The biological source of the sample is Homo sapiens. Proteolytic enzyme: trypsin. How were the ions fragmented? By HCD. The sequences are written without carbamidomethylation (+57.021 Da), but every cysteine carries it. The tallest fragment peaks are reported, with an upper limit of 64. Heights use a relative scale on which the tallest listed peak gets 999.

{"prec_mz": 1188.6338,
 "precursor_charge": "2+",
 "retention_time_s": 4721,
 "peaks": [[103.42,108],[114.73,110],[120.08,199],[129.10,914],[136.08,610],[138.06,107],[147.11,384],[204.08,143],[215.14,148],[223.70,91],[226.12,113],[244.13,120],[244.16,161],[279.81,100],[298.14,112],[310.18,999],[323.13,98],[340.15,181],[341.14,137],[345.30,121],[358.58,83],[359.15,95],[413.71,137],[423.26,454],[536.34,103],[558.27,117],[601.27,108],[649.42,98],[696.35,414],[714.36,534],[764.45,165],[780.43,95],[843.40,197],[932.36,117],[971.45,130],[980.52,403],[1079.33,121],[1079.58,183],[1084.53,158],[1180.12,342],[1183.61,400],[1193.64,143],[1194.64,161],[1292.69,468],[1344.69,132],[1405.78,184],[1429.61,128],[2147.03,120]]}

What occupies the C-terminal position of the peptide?
Lysine, i.e. K.

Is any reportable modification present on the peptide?
No modifications to list.

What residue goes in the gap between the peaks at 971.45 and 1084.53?
The gap equals 113.08 and corresponds to leucine or isoleucine (L/I), which has a residue mass of 113.08.

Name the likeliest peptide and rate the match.
ELDDKLEQLVNVTDDLLIYK 99%

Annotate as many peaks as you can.
129.10 y1-H2O, 136.08 immonium Y, 147.11 y1, 215.14 a2, 244.13 internal-DK, 310.18 y2, 340.15 b3-H2O, 359.15 internal-DDK, 423.26 y3, 536.34 y4, 601.27 b5, 649.42 y5, 696.35 b6-H2O, 714.36 b6, 764.45 y6, 843.40 b7, 971.45 b8, 980.52 y8, 1079.58 y9, 1084.53 b9, 1180.12 parent-NH3(2+), 1183.61 b10, 1193.64 y10, 1194.64 y10 isotope, 1292.69 y11, 1405.78 y12

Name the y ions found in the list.
y1, y2, y3, y4, y5, y6, y8, y9, y10, y11 and y12.

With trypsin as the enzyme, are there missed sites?
After K5; 1 in total.

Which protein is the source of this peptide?
Tektin-1 (TEKT1, Q969V4), residues 76 to 95.

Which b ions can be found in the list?
b5, b6, b7, b8, b9 and b10.